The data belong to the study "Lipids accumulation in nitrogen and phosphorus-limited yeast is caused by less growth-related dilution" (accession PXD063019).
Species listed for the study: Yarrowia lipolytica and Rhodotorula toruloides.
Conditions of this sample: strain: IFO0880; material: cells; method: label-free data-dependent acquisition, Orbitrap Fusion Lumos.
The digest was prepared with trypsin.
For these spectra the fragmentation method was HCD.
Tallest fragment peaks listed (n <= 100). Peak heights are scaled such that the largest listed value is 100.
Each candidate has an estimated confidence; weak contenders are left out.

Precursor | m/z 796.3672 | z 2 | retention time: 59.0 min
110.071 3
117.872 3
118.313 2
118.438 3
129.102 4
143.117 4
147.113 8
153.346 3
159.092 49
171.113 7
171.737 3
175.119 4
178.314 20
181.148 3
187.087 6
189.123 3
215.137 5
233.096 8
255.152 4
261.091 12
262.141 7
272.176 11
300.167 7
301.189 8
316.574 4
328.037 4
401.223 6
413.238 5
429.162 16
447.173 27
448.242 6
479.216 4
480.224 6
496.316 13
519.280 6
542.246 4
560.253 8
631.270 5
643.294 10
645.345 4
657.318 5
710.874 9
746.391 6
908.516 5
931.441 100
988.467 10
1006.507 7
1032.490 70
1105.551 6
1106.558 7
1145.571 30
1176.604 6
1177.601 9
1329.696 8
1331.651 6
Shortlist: {"EMWITPADEASVDK": "very strong, 99%"}
Molecular formula: C69H106N16O25S
Calculated mass: 1590.7236 Da
Mass error: -2.3 ppm
Explained intensity: 63%
Organism: Rhodotorula toruloides
Precursor neutral mass: 1590.720 Da
Residues the ladder does not order: E1-M2, P6-E9, S11-V12
Annotated peaks:
- 129.102: y1-H2O+
- 147.113: y1+
- 159.092: W immonium
- 233.096: a2+
- 261.091: b2+
- 262.141: y2+
- 429.162: b3-H2O+
- 447.173: b3+
- 448.242: y4+
- 519.280: y5+
- 542.246: b4-H2O+
- 560.253: b4+
- 643.294: b5-H2O+
- 657.318: y12-H2O++
- 931.441: y9+
- 1032.490: y10+
- 1145.571: y11+
- 1331.651: y12+